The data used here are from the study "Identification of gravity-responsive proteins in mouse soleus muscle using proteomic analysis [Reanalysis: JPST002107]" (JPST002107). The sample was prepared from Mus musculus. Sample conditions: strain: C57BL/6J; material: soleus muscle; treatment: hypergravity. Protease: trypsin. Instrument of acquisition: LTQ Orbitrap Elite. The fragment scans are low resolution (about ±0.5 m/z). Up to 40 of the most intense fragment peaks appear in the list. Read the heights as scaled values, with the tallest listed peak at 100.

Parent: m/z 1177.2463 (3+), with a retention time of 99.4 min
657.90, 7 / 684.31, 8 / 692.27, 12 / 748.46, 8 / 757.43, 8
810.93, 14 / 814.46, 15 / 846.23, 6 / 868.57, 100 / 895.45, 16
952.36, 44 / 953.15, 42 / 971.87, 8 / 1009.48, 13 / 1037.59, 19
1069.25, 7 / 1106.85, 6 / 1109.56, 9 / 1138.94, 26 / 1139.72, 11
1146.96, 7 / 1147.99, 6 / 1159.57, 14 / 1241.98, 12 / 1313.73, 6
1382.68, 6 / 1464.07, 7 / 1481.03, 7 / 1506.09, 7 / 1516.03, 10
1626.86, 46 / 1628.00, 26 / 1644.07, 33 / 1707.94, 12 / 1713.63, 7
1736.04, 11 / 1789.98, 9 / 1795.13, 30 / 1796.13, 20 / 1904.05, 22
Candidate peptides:
1) HLDTEVNEVYISLLPAPPDPEEEEEIARVEP: strong, 90%
Modified residues: none | Chemical formula: C156H241N37O56 | Precursor mass error: +0.6 ppm | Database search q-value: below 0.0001 | Protein: Heat shock protein beta-2 (Hspb2, Q99PR8) | Organism: Mus musculus | Measured neutral mass: 3528.717 Da | Residues whose order the peaks leave open: H1-V9, Y10-I11, S12-L13, P15-A16, P17-E25, I26-A27, R28-E30
Peak assignments:
657.90, 7 none / 684.31, 8 y6 / 692.27, 12 none / 748.46, 8 none / 757.43, 8 b13 2+
810.93, 14 none / 814.46, 15 none / 846.23, 6 none / 868.57, 100 y15 2+ / 895.45, 16 none
952.36, 44 y17 2+ / 953.15, 42 none / 971.87, 8 none / 1009.48, 13 y18 2+ or a9 / 1037.59, 19 b9
1069.25, 7 none / 1106.85, 6 none / 1109.56, 9 none / 1138.94, 26 none / 1139.72, 11 none
1146.96, 7 none / 1147.99, 6 none / 1159.57, 14 none / 1241.98, 12 none / 1313.73, 6 b11
1382.68, 6 b12-H2O / 1464.07, 7 none / 1481.03, 7 none / 1506.09, 7 none / 1516.03, 10 b27 2+
1626.86, 46 b14 / 1628.00, 26 b14 iso1 / 1644.07, 33 none / 1707.94, 12 b30 2+ / 1713.63, 7 none
1736.04, 11 y15 / 1789.98, 9 y16-NH3 / 1795.13, 30 b16 / 1796.13, 20 b16 iso1 / 1904.05, 22 y17